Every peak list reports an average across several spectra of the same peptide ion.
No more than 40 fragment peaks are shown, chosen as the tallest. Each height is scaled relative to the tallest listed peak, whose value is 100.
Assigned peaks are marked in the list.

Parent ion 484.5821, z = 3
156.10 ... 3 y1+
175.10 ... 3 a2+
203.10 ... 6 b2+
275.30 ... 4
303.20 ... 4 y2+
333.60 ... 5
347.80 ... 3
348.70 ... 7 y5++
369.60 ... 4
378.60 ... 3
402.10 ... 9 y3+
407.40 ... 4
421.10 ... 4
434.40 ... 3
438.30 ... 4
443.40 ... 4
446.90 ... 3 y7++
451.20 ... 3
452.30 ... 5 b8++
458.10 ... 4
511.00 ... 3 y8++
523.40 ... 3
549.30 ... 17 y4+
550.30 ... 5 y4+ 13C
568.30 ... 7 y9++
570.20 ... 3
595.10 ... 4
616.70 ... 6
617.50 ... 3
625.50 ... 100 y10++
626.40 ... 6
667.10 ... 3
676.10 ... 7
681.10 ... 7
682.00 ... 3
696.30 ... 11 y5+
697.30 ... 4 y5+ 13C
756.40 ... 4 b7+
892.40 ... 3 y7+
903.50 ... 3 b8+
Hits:
1. TTNDKPVFFVFH [very high, 99%]
Formula: C70H98N16O18; Theoretical neutral mass: 1450.7245 Da; Share of listed intensity explained: 69%; Bond coverage: 9 of 11; Species: Schizosaccharomyces pombe; Order not shown by the fragments: P6-V7

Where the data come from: Source organism: Schizosaccharomyces pombe. The experiment used CID for fragmentation. Fragment m/z values are accurate only to about 0.5.